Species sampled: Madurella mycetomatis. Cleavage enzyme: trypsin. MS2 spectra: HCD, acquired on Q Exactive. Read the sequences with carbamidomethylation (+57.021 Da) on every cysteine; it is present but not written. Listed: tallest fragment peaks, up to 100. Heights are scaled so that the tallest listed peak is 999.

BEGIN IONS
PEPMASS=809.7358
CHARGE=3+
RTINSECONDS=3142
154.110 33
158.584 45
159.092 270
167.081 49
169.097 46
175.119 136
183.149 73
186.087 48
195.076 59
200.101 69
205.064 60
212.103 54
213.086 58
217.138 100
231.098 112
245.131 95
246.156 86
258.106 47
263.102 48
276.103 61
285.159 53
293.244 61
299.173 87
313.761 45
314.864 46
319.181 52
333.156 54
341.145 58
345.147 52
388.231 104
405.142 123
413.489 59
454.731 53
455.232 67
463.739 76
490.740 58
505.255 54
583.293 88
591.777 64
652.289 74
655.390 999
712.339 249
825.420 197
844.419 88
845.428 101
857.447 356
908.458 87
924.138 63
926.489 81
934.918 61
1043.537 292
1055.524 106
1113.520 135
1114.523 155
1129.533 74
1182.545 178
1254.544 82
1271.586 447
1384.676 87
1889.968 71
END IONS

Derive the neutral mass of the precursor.
M = (m/z − 1.00728) × 3 = 2426.186 Da.

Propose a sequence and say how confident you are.
RNPSGAELTETDLWSDPAVAAAR (prob. 99%)

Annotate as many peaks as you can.
655.390 is y7+ | 1271.586 is b12+ | 857.447 is y9+ | 1043.537 is y10+ | 159.092 is imm(W) | 712.339 is b7+ | 825.420 is b8+ | 175.119 is y1+ | 231.098 is int. TE | 1055.524 is b10+ | 388.231 is y4+ | 583.293 is b6+ | 1384.676 is b13+ | 908.458 is b9-H2O+ | 246.156 is y2+ | 1254.544 is b12-NH3+ | 463.739 is b9++ | 455.232 is b4+ | 213.086 is int. DP | 212.103 is int. NP | 454.731 is b9-H2O++ | 169.097 is int. PA

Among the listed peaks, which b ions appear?
b4, b6, b7, b8, b9, b10, b12 and b13.

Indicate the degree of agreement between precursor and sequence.
+1.2 ppm, based on a calculated m/z of 809.7348.